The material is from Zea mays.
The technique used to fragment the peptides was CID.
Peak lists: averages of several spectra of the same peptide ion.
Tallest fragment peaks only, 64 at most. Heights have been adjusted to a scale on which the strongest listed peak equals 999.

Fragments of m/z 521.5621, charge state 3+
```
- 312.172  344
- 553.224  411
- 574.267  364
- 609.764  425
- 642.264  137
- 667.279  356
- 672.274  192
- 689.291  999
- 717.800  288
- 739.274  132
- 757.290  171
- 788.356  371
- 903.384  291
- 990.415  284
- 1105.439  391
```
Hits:
- GATDLDSDVDFDHR 99%
Modified residues: none | Explained intensity: 94% | Backbone bonds with an ion: 10 of 13
Labelled peaks: y2 (312.172), y9++ (553.224), y4 (574.267), y10++ (609.764), b7-H2O (642.264), y11++ (667.279), y5 (689.291), y12++ (717.800), b8-H2O (757.290), y6 (788.356), y7 (903.384), y8 (990.415), y9 (1105.439)